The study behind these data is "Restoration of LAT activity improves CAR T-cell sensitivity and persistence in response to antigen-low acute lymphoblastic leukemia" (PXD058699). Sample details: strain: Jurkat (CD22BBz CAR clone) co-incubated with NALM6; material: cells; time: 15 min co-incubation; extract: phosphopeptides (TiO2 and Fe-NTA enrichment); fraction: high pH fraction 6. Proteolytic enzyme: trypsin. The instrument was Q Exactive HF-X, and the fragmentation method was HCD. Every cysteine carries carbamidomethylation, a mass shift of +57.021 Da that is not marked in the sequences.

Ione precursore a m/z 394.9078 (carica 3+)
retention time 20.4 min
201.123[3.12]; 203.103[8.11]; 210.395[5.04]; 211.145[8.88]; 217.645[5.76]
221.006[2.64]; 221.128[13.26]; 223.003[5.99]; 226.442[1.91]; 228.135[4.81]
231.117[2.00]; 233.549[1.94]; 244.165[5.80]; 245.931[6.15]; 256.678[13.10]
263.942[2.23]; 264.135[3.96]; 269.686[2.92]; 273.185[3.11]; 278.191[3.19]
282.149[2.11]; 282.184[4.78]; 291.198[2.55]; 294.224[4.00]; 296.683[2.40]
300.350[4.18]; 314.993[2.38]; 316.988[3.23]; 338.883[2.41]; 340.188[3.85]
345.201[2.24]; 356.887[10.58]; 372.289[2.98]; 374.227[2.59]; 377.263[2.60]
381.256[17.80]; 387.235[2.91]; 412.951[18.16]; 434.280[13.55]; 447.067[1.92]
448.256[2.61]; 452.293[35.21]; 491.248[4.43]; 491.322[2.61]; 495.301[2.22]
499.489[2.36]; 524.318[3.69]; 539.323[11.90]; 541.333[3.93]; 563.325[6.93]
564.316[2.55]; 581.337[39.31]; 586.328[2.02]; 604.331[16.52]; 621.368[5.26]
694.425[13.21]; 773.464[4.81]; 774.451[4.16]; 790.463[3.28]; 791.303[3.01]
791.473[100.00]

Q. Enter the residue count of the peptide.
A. 11 amino acid residues.

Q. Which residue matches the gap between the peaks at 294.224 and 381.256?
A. A difference of 87.032 is observed; it matches serine (S), residue mass 87.032.

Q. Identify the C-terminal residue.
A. The residue is arginine (R).

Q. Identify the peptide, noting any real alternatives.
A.
  TTGK[Label:2H(4)]PIEASIR[Label:13C(6)] (near certain)

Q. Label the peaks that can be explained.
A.
294.224,y2
381.256,y3
452.293,y4
581.337,y5
694.425,y6
791.473,y7
541.333,y10++
203.103,b2
434.280,y4-H2O
217.645,y4-H2O++
563.325,y5-H2O
773.464,y7-H2O
774.451,y7-NH3
387.235,y7-H2O++
201.123,int(SI)
211.145,int(PI)
273.185,int(TGK[Label:2H(4)]-H2O)
291.198,int(TGK[Label:2H(4)])
340.188,int(PIE)

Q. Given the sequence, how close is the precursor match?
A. Calculation gives m/z 394.9077, hence an error of +0.2 ppm.

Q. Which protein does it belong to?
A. Annexin A6 (ANXA6, P08133), residues 221 to 231.

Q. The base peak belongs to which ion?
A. The peak at m/z 791.473 is assigned to y7, which represents the last 7 residues (PIEASIR), charge 1+.

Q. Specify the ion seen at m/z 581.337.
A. Assignment for m/z 581.337: y5, i.e. the last 5 residues (EASIR), charge 1+.